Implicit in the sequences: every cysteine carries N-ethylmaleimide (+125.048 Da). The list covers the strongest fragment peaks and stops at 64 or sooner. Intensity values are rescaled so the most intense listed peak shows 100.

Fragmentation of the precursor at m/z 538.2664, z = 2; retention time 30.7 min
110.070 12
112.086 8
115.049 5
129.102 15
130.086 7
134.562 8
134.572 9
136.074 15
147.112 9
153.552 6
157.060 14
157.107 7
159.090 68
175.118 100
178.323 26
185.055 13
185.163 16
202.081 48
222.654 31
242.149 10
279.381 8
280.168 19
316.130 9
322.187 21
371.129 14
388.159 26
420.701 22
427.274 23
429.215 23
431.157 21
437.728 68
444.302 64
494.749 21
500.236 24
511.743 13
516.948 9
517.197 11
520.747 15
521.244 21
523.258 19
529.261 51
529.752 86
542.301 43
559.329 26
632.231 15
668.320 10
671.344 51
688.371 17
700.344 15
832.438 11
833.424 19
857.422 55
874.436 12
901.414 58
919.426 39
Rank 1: SNWEDLRR
Certainty: 0.99
Alternative assignments: none close
Modifications: none | Mass error: -2.2 ppm | Intensity explained: 68% | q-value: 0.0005 | Order not fixed by the main ion series: L6-R7
Peak annotations:
mz,ion
175.118,y(1)
444.302,y(3)
559.329,y(4)
280.168,y(4)(2+)
688.371,y(5)
437.728,y(6)(2+)
494.749,y(7)(2+)
202.081,b(2)
388.159,b(3)
517.197,b(4)
632.231,b(5)
901.414,b(7)
157.107,y(1)-H2O
427.274,y(3)-NH3
542.301,y(4)-NH3
671.344,y(5)-NH3
857.422,y(6)-NH3
429.215,y(6)-NH3(2+)
185.055,b(2)-NH3
371.129,b(3)-NH3
529.261,parent-H2O(2+)
529.752,parent-NH3(2+)
316.130,int WE
431.157,int WED
112.086,Imm-R-NH3
159.090,Imm-W

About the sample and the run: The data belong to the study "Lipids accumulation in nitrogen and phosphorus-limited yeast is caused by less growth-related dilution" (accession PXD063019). The study's record names Yarrowia lipolytica and Rhodotorula toruloides. Conditions of this sample: strain: IFO0880; material: cells; method: label-free data-dependent acquisition, Orbitrap Fusion Lumos. Digestion was done with trypsin. How were the ions fragmented? By HCD.